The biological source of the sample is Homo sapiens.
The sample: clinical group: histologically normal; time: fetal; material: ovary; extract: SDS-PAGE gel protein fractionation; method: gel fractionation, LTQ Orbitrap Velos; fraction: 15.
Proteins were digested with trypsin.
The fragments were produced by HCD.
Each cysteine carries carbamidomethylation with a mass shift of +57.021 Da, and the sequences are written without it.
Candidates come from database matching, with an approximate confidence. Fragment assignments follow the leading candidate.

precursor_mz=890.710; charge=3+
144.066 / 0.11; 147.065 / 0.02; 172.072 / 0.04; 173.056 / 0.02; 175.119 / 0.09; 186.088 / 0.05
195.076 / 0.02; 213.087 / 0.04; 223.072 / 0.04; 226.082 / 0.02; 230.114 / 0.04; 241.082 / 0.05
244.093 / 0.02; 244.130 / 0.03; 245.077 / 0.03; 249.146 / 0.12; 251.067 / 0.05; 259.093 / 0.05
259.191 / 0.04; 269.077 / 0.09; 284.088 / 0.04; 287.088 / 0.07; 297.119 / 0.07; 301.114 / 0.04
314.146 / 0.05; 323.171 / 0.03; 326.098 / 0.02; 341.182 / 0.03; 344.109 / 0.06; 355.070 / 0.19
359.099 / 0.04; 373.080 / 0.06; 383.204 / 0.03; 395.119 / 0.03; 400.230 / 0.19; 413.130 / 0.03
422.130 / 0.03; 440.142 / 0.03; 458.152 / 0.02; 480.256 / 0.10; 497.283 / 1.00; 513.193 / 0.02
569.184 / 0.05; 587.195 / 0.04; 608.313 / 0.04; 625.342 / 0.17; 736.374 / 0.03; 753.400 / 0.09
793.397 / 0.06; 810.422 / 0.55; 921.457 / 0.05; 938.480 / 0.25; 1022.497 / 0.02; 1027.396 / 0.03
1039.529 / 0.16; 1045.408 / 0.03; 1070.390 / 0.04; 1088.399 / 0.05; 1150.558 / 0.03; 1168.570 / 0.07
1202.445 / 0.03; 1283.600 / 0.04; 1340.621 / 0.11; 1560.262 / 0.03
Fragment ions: [(144.066, "a1+"), (172.072, "int. GN"), (173.056, "int. DG"), (175.119, "y1+"), (186.088, "int. QG"), (226.082, "int. NE-H2O"), (230.114, "int. TQ"), (244.093, "int. NE"), (244.130, "int. DK"), (245.077, "int. ED"), (249.146, "y4++"), (259.093, "a2+"), (269.077, "b2-H2O+"), (287.088, "b2+"), (301.114, "int. GNE"), (314.146, "int. QGQ"), (323.171, "int. QPP"), (326.098, "b3-H2O+"), (344.109, "b3+"), (383.204, "y3-NH3+"), (400.230, "y3+"), (440.142, "b4-H2O+"), (458.152, "b4+"), (480.256, "y4-NH3+"), (497.283, "y4+"), (569.184, "b5-H2O+"), (587.195, "b5+"), (608.313, "y5-NH3+"), (625.342, "y5+"), (736.374, "y6-NH3+"), (753.400, "y6+"), (793.397, "y7-NH3+"), (810.422, "y7+"), (921.457, "y8-NH3+"), (938.480, "y8+"), (1022.497, "y9-NH3+"), (1039.529, "y9+"), (1070.390, "b9-H2O+"), (1088.399, "b9+"), (1150.558, "y10-H2O+"), (1168.570, "y10+"), (1202.445, "b10+"), (1283.600, "y11+"), (1340.621, "y12+")]
Likeliest peptide: [Acetyl]-EDGNEEDKENQGDETQGQQPPQR
P(correct): 99%
PTMs: acetylation on the N-terminus | Molecular formula: C104H160N34O49 | From protein: Y-box-binding protein 1 (YBX1, P67809) | Neutral mass: 2669.108 Da